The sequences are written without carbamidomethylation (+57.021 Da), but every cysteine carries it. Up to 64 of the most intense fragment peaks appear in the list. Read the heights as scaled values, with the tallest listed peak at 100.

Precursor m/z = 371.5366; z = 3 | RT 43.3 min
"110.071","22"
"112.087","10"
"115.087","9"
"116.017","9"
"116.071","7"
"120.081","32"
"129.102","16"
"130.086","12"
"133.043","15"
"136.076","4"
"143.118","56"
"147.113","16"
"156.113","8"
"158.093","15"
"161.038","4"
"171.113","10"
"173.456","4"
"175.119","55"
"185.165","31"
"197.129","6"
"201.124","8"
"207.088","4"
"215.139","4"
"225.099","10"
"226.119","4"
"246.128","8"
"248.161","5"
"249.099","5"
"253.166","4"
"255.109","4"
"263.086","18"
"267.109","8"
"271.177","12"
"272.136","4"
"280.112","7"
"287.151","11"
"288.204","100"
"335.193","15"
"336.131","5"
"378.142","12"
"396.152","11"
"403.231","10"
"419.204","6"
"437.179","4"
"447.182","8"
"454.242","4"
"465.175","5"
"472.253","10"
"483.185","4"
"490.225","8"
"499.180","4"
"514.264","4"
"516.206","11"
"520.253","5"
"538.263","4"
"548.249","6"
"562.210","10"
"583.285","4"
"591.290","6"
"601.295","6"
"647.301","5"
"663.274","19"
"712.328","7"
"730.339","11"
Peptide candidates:
* LVGLEEHSTK, probability 99%
Mods: none
Formula: C48H81N13O17
Monoisotopic mass: 1111.5873 Da
Mass error: +0.6 ppm
Backbone bonds with an ion: 6 of 9
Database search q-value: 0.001
Source protein: Spermidine/putrescine import ATP-binding protein PotA (potA, Q8RI39)
Protein's organism: Fusobacterium nucleatum
Residues the ladder does not order: L1-L4
Peak annotations: immonium H = 110.071 | y2-NH3 2+ = 116.071 | y1-H2O = 129.102 | y1-NH3 = 130.086 | y1 = 147.113 | a2 = 185.165 | y2 = 248.161 | y3 = 335.193 | y4-H2O = 454.242 | y4 = 472.253 | y5-H2O = 583.285 | y5 = 601.295 | y6-H2O = 712.328 | y6 = 730.339

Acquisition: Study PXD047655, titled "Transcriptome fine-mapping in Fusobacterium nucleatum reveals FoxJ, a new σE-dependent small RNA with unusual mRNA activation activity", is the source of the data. Organism: Fusobacterium nucleatum subsp. nucleatum ATCC 23726. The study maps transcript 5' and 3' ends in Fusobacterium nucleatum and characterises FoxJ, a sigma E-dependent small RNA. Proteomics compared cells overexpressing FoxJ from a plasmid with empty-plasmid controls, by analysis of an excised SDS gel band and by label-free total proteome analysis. Sample conditions: strain: ATCC 23726; material: cells; genome: NZ_CP028109.1. enzyme=trypsin. Instrument and fragmentation method: Orbitrap Fusion, HCD.